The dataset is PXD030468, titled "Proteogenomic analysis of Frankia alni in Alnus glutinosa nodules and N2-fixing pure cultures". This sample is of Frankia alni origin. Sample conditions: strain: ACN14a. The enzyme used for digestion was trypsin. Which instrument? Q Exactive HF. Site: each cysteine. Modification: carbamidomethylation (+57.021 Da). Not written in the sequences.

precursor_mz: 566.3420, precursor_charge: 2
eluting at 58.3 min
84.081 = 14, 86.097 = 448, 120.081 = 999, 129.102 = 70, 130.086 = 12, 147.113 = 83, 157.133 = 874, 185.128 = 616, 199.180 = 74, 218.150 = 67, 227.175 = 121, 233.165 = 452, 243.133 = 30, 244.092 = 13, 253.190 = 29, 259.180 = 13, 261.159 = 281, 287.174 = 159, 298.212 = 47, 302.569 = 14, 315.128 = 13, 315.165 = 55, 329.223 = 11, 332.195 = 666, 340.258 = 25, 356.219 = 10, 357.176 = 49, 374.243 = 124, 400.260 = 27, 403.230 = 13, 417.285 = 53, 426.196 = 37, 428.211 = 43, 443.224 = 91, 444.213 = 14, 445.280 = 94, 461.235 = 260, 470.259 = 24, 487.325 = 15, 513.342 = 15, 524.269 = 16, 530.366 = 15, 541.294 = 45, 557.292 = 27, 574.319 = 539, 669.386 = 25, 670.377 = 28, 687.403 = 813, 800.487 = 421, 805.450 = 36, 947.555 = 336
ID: ALFLLLENAK - 99%
Modified residues: none | Calculated monoisotopic mass: 1130.6699 Da | Precursor error: -0.4 ppm | Bond coverage: 8 of 9 | Protein match: Trigger factor (tig, Q0RPH4) | Protein's organism: Frankia alni | Order not shown by the fragments: A1-L2
Matched peaks: 84.081 is imm(K-NH3), 86.097 is imm(L/I), 120.081 is imm(F), 129.102 is y1-H2O, 130.086 is y1-NH3, 147.113 is y1, 157.133 is a2, 185.128 is b2, 199.180 is LL-CO internal, 218.150 is y2, 227.175 is LL internal, 233.165 is LF-CO internal, 243.133 is LE internal, 244.092 is EN internal, 261.159 is LF internal, 315.128 is ENA internal, 315.165 is y3-NH3, 332.195 is b3, 340.258 is LLL internal, 356.219 is LLE internal, 357.176 is LEN internal, 374.243 is LFL internal, 417.285 is a4, 428.211 is LENA internal, 443.224 is y4-H2O, 444.213 is y4-NH3, 445.280 is b4, 461.235 is y4, 470.259 is LLEN internal, 487.325 is LFLL internal, 557.292 is y5-NH3, 574.319 is y5, 670.377 is y6-NH3, 687.403 is y6, 800.487 is b7, 947.555 is y8